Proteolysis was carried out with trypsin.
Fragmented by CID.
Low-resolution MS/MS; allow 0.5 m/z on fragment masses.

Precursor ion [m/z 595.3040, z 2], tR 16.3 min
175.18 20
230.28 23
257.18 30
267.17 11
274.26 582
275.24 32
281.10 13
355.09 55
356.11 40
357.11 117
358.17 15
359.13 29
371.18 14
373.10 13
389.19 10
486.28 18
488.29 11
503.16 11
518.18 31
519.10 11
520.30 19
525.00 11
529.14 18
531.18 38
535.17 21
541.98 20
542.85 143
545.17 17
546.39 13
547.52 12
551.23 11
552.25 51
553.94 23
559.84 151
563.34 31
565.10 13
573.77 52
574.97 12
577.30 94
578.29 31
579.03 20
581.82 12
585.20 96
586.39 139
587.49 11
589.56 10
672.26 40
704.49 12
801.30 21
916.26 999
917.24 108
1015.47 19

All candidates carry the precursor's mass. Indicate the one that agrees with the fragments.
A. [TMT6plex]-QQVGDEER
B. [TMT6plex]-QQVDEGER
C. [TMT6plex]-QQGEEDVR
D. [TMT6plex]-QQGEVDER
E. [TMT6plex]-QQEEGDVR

Candidate C. The b and y ion matches total 7 for A, 6 for B, 12 for C, 8 for D and 10 for E.

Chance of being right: 99%
Labelled peaks:
916.26  b_6
274.26  y_2
586.39  precursor-H2O++
917.24  b_6 isotope
672.26  b_4
518.18  y_4
257.18  y_2-NH3
801.30  b_5
519.10  y_4 isotope